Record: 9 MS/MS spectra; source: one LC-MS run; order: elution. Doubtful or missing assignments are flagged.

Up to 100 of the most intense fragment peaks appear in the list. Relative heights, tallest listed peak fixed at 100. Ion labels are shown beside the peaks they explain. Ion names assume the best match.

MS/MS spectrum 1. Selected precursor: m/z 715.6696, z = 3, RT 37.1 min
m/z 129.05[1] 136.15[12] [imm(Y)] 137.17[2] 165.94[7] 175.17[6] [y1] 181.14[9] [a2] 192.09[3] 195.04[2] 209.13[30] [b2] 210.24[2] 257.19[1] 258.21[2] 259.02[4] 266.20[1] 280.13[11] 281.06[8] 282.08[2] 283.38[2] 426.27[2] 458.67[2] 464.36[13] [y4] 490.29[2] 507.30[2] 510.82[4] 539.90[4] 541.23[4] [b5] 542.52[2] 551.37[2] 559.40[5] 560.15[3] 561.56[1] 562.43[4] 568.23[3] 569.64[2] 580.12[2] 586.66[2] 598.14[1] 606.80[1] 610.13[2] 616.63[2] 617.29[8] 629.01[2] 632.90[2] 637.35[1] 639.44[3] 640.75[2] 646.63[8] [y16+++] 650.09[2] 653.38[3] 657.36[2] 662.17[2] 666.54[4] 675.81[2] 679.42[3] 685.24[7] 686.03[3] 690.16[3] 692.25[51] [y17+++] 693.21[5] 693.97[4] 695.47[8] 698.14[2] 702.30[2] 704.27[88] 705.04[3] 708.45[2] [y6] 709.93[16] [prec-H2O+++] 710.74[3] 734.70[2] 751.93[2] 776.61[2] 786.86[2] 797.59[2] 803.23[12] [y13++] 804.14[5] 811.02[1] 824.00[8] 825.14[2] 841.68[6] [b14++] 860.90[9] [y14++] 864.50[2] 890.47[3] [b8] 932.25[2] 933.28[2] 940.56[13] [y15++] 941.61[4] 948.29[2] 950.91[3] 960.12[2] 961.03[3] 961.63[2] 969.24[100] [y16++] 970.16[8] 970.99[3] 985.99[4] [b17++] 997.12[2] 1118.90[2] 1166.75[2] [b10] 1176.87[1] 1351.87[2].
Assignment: AHGC[Carbamidomethyl]DHVILYRDEDFAAR
Estimated probability: 99%
Other contenders: n/a

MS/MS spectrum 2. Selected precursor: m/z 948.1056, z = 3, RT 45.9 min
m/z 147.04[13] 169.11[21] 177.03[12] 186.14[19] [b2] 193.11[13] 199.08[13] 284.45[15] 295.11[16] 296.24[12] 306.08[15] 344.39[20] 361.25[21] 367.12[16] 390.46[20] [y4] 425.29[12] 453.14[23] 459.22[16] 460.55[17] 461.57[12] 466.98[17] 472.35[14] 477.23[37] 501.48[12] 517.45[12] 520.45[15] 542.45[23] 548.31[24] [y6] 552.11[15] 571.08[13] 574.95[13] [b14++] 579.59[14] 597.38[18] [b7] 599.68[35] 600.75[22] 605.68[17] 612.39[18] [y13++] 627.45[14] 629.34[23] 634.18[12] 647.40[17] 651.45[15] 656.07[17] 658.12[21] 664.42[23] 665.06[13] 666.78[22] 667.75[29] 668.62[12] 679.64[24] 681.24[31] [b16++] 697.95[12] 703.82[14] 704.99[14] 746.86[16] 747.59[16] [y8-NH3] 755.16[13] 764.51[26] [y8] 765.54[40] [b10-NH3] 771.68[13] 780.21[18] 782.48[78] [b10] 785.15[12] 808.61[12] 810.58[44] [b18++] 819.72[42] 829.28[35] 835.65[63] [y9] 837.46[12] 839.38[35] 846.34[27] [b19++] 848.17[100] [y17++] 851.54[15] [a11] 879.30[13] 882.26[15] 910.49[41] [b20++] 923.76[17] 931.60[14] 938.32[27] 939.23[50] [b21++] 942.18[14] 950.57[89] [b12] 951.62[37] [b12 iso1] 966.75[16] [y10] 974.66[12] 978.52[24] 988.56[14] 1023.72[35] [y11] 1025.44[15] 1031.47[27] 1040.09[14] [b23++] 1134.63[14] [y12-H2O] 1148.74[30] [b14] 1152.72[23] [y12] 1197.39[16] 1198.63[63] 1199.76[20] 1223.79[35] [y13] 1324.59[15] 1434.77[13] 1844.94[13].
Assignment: GKPDGAAGGAPAPTPDMQAEGMADTSAATAK
Estimated probability: 99%
Other contenders: n/a

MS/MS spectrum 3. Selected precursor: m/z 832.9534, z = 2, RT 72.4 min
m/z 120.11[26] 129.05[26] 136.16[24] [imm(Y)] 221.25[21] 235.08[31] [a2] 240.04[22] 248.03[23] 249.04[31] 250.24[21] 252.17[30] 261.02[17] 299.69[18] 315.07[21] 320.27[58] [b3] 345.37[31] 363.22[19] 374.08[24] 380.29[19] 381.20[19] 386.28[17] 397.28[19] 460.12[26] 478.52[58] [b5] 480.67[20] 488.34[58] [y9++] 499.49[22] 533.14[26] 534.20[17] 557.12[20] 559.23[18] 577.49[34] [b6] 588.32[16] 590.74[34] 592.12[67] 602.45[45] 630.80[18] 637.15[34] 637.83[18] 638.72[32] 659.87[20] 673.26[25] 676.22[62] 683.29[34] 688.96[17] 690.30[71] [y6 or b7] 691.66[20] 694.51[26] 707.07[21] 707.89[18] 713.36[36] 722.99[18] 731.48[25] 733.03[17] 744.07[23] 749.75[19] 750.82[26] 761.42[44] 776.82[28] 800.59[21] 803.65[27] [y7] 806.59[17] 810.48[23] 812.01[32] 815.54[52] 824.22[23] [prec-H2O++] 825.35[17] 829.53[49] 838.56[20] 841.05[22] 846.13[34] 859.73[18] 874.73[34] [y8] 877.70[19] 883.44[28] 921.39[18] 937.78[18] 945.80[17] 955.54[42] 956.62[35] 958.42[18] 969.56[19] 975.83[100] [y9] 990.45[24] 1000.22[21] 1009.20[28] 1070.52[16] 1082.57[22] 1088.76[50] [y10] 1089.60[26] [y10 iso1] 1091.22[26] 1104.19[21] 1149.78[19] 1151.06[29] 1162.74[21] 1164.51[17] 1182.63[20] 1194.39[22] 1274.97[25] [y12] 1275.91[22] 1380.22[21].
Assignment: VYGASVITALTAQNTR
Estimated probability: 99%
Other contenders: n/a

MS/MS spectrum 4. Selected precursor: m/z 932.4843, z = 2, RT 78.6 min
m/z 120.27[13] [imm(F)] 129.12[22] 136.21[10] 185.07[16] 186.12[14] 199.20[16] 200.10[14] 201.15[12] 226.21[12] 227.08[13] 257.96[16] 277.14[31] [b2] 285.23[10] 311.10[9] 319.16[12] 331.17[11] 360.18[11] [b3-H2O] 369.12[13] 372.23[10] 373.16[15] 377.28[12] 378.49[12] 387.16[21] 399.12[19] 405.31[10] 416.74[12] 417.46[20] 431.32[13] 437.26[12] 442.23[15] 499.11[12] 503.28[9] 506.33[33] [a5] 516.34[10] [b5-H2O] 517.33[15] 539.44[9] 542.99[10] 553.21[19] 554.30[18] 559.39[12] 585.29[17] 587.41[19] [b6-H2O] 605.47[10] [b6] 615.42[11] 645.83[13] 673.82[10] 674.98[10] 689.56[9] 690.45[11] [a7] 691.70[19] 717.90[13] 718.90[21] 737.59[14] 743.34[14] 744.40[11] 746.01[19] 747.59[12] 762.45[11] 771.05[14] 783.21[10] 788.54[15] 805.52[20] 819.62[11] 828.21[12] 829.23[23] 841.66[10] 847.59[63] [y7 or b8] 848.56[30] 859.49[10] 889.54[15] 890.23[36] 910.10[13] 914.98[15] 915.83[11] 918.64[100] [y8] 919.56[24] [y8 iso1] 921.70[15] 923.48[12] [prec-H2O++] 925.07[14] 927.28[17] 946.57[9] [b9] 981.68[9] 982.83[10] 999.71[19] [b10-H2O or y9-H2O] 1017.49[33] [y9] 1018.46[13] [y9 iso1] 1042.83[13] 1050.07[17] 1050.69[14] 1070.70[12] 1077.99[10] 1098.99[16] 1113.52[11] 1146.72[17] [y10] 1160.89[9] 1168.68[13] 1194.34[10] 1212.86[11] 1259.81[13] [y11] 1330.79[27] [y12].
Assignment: EFTGVALEVAPNQSFVR
Estimated probability: 99%
Other contenders: n/a

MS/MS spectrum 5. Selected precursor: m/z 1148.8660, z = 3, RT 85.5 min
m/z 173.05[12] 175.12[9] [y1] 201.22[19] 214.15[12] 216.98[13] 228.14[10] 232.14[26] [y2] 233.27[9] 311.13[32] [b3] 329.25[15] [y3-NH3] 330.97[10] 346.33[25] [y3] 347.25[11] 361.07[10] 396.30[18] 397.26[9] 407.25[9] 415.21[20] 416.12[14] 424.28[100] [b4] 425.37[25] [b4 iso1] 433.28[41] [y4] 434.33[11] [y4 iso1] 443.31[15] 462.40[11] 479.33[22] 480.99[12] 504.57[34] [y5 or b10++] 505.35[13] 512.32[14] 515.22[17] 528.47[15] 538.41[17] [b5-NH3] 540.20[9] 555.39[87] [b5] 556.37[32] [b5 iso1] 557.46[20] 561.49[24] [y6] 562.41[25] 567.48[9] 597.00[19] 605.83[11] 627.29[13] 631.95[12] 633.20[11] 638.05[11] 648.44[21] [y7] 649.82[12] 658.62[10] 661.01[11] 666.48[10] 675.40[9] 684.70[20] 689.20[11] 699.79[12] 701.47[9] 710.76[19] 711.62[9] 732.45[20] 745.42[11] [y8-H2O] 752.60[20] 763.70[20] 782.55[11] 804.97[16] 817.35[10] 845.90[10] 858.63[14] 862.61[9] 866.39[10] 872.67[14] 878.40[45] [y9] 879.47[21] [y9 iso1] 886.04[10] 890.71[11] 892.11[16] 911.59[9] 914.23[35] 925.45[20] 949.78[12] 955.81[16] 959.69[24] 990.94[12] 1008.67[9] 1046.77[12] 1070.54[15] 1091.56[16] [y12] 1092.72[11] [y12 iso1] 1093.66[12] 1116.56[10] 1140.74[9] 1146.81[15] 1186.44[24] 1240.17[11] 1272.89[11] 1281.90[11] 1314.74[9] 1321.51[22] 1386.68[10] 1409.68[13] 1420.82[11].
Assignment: PVNLMPVNAADSASLTDESIVGGDGGVDDSGASNGR
Estimated probability: 90%
Other contenders: n/a

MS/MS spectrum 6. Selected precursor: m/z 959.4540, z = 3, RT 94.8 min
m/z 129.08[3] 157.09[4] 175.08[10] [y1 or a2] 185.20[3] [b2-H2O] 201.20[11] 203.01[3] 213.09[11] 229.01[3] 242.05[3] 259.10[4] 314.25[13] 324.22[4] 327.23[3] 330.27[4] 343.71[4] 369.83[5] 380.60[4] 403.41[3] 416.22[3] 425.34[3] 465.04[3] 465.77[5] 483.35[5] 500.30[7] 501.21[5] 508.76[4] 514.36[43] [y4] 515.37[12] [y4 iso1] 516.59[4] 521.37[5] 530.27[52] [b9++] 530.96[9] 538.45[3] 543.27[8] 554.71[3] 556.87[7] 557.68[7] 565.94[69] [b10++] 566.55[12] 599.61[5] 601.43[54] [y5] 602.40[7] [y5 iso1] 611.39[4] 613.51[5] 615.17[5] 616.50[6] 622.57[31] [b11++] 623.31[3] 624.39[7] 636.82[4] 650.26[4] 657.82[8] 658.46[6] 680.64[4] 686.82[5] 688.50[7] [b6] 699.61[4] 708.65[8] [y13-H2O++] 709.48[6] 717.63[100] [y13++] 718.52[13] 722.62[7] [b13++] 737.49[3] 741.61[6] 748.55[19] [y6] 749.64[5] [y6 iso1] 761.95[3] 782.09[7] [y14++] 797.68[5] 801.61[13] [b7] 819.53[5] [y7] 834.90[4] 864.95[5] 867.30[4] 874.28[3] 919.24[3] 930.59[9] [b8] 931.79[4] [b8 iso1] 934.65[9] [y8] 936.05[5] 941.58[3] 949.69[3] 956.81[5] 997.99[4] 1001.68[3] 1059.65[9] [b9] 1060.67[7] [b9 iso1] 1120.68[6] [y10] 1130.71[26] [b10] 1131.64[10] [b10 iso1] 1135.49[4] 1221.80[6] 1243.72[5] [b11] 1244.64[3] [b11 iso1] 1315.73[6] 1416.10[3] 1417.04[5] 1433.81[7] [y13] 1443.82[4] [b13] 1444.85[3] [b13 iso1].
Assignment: DSLRTDIEEALAEPDTGEDAFSPLER
Estimated probability: 99%
Other contenders: n/a

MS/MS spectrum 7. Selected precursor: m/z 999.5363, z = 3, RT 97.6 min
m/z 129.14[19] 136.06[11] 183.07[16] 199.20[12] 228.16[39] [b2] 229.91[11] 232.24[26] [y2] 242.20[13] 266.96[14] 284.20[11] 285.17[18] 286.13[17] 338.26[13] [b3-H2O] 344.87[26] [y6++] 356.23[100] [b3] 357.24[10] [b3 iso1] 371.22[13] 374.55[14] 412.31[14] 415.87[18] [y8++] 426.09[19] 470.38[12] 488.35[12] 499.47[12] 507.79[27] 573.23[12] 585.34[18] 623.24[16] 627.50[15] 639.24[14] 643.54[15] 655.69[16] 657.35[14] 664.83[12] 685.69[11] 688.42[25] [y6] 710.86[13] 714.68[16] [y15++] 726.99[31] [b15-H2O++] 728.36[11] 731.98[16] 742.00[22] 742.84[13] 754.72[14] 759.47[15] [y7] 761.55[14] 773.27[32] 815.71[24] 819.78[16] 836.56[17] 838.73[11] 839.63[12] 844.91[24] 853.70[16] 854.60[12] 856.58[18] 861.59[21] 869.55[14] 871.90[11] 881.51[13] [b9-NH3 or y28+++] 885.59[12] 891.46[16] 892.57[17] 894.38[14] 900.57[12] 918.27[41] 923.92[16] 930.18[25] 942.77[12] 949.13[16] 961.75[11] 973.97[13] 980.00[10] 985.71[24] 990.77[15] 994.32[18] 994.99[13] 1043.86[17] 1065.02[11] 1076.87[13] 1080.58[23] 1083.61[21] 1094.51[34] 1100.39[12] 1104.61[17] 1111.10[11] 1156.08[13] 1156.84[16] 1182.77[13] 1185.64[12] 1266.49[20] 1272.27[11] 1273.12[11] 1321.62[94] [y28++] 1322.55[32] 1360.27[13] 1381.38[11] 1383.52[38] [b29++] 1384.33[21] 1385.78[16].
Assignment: VKQPSGTLSTAEAISVVGSGLALAAHFGDGR
Estimated probability: 80%
Other contenders: n/a

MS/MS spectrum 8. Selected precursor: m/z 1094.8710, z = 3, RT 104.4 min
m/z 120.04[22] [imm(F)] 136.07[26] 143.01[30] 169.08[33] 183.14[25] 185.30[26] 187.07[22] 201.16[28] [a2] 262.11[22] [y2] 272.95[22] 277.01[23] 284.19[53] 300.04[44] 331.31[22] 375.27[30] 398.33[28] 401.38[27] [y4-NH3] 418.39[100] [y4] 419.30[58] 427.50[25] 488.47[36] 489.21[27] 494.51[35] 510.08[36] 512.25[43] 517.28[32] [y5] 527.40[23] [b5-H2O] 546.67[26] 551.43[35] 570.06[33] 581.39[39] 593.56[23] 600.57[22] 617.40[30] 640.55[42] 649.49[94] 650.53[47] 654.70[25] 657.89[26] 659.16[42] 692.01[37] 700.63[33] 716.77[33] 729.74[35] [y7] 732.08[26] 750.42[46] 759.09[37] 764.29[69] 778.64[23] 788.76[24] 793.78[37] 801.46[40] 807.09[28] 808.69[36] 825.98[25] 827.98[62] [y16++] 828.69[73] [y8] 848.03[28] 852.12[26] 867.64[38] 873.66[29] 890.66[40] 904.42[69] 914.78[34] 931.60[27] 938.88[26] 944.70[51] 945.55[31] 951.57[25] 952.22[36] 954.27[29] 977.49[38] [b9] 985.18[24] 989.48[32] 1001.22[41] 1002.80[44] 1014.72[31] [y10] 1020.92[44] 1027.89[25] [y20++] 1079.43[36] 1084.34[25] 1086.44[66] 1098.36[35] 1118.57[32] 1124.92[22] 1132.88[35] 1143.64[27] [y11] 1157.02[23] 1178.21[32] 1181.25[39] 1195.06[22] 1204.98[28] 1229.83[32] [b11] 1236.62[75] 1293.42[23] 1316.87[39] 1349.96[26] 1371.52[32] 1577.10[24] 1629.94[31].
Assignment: IDAMNFTLAHDDGNLPADLDEADVVLVGVSR
Estimated probability: 90%
Other contenders: n/a

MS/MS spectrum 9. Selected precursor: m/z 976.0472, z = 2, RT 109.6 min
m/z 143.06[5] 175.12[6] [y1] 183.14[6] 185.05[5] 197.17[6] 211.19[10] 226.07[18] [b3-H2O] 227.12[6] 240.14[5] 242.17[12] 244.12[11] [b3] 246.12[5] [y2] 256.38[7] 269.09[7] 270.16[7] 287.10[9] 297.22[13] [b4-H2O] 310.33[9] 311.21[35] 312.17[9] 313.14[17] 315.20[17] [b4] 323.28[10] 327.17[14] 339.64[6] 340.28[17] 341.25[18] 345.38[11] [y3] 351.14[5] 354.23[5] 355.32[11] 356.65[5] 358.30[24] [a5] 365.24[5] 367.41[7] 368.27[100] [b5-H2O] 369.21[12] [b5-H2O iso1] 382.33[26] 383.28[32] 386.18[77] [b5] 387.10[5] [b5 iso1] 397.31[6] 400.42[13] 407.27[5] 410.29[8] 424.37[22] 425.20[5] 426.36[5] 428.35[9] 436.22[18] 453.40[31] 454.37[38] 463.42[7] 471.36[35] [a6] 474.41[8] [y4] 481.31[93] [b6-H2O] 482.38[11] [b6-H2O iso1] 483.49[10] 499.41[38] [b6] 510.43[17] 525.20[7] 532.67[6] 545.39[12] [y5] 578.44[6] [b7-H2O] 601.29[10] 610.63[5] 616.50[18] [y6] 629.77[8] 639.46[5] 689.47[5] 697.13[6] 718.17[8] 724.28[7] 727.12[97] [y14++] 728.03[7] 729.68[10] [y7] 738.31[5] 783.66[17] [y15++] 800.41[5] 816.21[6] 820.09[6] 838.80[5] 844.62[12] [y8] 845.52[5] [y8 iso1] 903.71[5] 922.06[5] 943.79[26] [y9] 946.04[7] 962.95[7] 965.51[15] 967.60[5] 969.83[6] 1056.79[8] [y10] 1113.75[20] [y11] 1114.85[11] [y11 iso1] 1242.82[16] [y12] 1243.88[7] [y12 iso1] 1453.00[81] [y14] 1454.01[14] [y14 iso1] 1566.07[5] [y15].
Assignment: GSVAALPLEGIVDLAAEVAR
Estimated probability: 99%
Other contenders: n/a

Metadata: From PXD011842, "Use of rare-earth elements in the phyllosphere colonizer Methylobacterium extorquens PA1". The sample was obtained from Methylorubrum extorquens PA1. Experimental condition: strain: PA1; material: bacterial cells. The proteins were cleaved with trypsin. MS instrument: Orbitrap Fusion | fragmentation: HCD. Low-resolution MS/MS; allow 0.5 m/z on fragment masses.